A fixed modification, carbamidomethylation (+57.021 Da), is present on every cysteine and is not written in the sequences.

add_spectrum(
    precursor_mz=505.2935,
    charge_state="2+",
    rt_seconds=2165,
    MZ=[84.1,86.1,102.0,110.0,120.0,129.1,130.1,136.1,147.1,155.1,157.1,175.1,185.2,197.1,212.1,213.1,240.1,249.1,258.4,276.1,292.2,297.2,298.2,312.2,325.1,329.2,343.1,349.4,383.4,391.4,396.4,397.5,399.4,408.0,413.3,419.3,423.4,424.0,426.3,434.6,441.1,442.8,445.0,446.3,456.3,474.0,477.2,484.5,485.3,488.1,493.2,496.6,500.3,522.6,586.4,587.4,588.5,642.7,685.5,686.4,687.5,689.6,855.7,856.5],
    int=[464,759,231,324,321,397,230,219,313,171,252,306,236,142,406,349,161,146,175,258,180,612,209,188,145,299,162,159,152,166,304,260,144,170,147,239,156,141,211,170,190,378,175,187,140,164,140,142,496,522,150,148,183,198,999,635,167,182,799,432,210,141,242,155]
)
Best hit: GPGLVTGVPGR
Chance of being right: 99%
Formula: C44H76N14O13
Theoretical neutral mass: 1008.5716 Da
Mass error: +0.8 ppm
Cleavages seen: 7 of 10
Protein match: Transmembrane protein (TGME49_294980, A0A125YGY3)
Protein's organism: Toxoplasma gondii
Observed mass: 1008.572 Da
Annotation:
586.4	y6+
685.5	y7+
86.1	imm L/I
485.3	y5+
686.4	y7+ isotope
212.1	b3+
175.1	y1+
329.2	y3+
157.1	y1-H2O+
855.7	y9+
312.2	y3-NH3+
155.1	b2+
856.5	y9+ isotope
496.6	parent-H2O++
325.1	b4+

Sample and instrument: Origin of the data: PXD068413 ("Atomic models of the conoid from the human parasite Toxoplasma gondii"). Sample species: Toxoplasma gondii. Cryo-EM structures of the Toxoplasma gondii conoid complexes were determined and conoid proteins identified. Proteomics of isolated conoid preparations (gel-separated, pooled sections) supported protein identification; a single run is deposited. The protein sample was treated with trypsin for digestion. Measured on Orbitrap Eclipse. Fragments were measured at unit resolution, so match them within 0.5 m/z.